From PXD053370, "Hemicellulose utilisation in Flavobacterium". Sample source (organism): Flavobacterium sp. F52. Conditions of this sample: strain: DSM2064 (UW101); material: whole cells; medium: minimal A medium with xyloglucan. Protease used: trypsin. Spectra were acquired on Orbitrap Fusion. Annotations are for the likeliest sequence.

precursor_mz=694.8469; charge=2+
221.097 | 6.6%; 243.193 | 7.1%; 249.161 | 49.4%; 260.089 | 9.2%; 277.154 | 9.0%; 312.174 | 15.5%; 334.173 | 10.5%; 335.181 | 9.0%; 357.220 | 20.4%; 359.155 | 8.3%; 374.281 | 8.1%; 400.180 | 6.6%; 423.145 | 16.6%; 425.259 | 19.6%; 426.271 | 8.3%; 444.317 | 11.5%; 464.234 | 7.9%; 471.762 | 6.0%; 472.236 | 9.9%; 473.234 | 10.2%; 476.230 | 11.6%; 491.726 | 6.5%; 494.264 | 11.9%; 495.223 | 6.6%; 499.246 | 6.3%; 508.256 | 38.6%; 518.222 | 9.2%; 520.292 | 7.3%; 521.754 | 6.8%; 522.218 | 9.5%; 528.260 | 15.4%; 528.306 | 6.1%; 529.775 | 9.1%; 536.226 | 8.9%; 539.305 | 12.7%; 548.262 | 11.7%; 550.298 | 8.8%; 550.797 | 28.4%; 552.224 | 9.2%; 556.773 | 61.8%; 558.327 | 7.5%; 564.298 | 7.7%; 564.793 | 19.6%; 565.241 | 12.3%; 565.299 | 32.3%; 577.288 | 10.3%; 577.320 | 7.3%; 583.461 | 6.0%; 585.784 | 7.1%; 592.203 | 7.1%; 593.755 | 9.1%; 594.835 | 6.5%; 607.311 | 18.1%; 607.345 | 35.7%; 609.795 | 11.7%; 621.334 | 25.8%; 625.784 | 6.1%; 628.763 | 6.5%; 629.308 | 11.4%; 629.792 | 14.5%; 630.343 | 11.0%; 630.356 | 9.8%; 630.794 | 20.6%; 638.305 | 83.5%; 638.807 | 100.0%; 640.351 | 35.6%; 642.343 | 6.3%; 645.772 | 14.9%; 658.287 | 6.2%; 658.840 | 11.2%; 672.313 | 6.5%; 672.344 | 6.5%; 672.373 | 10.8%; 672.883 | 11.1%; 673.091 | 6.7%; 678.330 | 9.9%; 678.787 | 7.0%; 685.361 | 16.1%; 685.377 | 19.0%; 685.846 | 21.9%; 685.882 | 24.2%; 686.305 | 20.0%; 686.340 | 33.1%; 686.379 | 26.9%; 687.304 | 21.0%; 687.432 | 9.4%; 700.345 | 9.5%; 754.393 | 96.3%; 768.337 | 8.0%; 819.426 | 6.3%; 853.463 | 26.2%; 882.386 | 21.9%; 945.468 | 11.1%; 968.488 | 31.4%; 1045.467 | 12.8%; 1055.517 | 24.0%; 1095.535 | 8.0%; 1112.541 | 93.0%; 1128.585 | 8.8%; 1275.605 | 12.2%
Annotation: y2 +HR at 312.174, y3 +I at 425.259, y4 +N at 539.305, y5 +T at 640.351, y6 +N at 754.393, y7 +V at 853.463, y8 +D at 968.488, y9 +S at 1055.517, y9^2+ at 528.260, y10 +G at 1112.541, y10^2+ at 556.773, y11 +Y at 1275.605, y11^2+ at 638.305, b2 +LY at 277.154, b3 +G at 334.173, b5 +SD at 536.226, y8-17^2+ at 476.230, y10-17^2+ at 548.262, y11-18^2+ at 629.308, y11-17^2+ at 629.792, b5-18 at 518.222, a2 at 249.161, parent-18^2+ at 685.846, parent-17^2+ at 686.340, int. GSDV at 359.155, y11^2+ iso1 at 638.807
Candidates, best first:
#1 LYGSDVNTNIHR (99%)
Mass error: -3.7 ppm | Explained intensity: 48% | Measured neutral mass: 1387.679 Da
Probably co-isolated: TVRPMDKDAILK [z=2] - b3 at 357.220, y4 at 444.317, y6 at 687.432, b6 at 700.345